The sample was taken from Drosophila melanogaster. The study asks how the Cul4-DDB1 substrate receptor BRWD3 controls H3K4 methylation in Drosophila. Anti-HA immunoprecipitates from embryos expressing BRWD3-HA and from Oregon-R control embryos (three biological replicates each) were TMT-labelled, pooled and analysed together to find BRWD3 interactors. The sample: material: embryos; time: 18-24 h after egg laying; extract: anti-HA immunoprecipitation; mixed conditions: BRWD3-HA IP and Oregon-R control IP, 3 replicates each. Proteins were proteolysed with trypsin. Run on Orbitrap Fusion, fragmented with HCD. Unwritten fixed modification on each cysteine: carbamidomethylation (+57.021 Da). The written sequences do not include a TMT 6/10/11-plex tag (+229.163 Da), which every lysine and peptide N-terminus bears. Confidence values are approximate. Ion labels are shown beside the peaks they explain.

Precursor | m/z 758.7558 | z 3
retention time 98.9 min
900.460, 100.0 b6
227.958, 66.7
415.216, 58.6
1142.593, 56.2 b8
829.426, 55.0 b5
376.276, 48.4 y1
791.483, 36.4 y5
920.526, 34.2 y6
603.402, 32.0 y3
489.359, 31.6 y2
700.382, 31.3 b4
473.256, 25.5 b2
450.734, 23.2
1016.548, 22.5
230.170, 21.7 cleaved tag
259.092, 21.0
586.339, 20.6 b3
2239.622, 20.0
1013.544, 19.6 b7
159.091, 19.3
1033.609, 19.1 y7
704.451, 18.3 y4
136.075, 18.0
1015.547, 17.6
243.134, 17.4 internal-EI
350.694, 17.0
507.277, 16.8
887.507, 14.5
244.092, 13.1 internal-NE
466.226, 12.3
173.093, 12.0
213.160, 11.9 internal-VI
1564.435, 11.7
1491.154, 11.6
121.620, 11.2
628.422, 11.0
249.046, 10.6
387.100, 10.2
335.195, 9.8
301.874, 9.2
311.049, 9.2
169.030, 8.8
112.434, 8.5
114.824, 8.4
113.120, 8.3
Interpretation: NEINEALEVIESTNLK - 99%
Formula: C93[13C]8H170N22[15N]2O34 | Calculated mass: 2273.2520 Da | Precursor error: -2.8 ppm | Intensity explained: 56% | Backbone bonds with an ion: 14 of 15 | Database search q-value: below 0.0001 | Observed mass: 2273.246 Da | Stretches of unproven order: N1-E2